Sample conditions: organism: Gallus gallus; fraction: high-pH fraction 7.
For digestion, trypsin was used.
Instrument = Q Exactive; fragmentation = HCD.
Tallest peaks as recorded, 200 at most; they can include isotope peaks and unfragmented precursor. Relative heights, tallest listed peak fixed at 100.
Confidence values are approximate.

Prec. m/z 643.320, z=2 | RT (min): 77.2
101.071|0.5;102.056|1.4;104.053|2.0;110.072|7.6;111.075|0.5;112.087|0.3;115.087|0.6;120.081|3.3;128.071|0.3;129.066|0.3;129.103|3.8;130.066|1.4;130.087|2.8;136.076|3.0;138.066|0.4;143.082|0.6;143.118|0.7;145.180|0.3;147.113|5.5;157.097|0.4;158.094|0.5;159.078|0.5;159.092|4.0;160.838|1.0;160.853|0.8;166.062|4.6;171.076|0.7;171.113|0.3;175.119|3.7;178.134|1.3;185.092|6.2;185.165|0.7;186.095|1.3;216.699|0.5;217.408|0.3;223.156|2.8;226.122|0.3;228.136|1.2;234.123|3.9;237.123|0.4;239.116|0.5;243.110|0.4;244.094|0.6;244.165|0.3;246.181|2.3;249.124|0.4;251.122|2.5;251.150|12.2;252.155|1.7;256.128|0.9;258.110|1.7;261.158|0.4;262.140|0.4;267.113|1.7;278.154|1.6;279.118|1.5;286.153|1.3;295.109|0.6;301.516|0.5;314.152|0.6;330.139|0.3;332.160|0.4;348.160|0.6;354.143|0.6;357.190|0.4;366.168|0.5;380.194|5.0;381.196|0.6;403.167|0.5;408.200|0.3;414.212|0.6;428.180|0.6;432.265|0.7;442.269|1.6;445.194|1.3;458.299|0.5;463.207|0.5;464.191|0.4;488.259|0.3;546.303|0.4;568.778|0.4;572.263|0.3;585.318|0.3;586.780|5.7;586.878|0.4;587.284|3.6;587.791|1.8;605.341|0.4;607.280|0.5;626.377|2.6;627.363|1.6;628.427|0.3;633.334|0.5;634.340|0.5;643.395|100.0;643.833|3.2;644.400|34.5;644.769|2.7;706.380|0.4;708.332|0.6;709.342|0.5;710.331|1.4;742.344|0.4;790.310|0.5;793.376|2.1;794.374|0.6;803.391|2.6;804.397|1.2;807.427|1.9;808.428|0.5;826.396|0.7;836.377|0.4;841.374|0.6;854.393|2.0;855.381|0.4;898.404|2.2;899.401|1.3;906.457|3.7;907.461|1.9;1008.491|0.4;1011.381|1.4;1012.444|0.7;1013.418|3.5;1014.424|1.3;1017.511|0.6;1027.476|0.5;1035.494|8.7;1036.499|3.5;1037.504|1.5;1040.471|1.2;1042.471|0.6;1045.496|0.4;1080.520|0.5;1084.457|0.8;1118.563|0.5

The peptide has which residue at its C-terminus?
K, lysine.

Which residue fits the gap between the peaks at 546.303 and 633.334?
Peak-to-peak difference 87.031; matches serine (S), residue mass 87.032.

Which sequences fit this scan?
LHEIC(+57.02)SNWVK
P(correct): 99%

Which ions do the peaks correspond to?
y1 147.113, y2 246.181, y3 432.265, y4 546.303, y5 633.334, y6 793.376, y7 906.457, y8 1035.494, y9 2+ 586.780, b2 251.150, b3 380.194, b7 854.393, b8 1040.471, y1-H2O 129.103, y1-NH3 130.087, b7-H2O 836.377, a2 223.156, EIC(+57.02) internal 403.167, immonium E 102.056, immonium H 110.072, immonium W 159.092, immonium H isotope 111.075, b2 isotope 252.155, b3 isotope 381.196, y9 2+ isotope 587.284, y9 2+ 2nd isotope 587.791, y6 isotope 794.374, y7 isotope 907.461, y8 isotope 1036.499, y8 2nd isotope 1037.504

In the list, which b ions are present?
b2, b3, b7 and b8.